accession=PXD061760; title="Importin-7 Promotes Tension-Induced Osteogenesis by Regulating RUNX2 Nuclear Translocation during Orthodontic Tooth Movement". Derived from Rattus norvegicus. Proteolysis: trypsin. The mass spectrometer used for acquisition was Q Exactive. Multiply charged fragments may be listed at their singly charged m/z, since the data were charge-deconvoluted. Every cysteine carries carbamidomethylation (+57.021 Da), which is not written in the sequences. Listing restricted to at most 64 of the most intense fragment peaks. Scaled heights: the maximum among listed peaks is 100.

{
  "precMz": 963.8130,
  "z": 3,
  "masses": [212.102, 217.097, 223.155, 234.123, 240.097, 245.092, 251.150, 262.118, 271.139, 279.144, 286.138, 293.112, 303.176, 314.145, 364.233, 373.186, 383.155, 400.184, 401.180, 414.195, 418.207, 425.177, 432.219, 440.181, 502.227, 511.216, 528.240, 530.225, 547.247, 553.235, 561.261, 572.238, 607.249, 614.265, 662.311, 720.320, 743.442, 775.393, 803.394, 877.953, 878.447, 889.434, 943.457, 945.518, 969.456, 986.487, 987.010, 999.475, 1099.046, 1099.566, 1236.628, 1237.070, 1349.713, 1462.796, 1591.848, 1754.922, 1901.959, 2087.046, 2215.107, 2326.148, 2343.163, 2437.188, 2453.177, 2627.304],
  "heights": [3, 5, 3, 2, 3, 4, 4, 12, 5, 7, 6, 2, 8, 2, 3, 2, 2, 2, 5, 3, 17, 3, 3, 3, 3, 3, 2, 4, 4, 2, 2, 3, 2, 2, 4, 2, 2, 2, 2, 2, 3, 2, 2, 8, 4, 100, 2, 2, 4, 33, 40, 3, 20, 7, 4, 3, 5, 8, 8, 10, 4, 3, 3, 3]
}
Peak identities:
- 212.10: int PN
- 223.16: int LH-CO
- 234.12: a2+
- 245.09: b2-NH3+
- 251.15: int LH
- 262.12: b2+
- 271.14: int NK(+27.99)
- 286.14: int K(+27.99)E
- 293.11: int YE
- 303.18: y2+
- 314.15: int QNA
- 364.23: int ILH
- 400.18: int NK(+27.99)E
- 401.18: b3-NH3+
- 414.20: int K(+27.99)EQ
- 418.21: b3+
- 432.22: y3+
- 440.18: int FYE
- 511.22: int AFYE
- 528.24: int NK(+27.99)EQ
- 530.23: b4-NH3+
- 547.25: b4+
- 561.26: y4+
- 662.31: y5+
- 775.39: y6+
- 877.95: y14++
- 878.45: y14++ isotope
- 889.43: y7+
- 943.46: b15-H2O++
- 969.46: y8-NH3+
- 986.49: y8+
- 987.01: y16++
- 1099.05: y18-H2O++
- 1099.57: y9+
- 1236.63: y10+
- 1349.71: y11+
- 1462.80: y12+
- 1591.85: y13+
- 1901.96: y15+
- 2087.05: y17+
- 2215.11: y18+
- 2326.15: y19-NH3+
- 2343.16: y19+
Peptide candidates:
1. FNK(+27.99)EQQNAFYEILHLPNLTEEQR (0.90)
Formula: C129H193N35O41
Monoisotopic mass: 2888.4093 Da
Explained intensity: 85%
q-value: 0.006
Organism: Staphylococcus aureus
Observed mass: 2888.417 Da
Stretches of unproven order: F1-N2, Q22-R23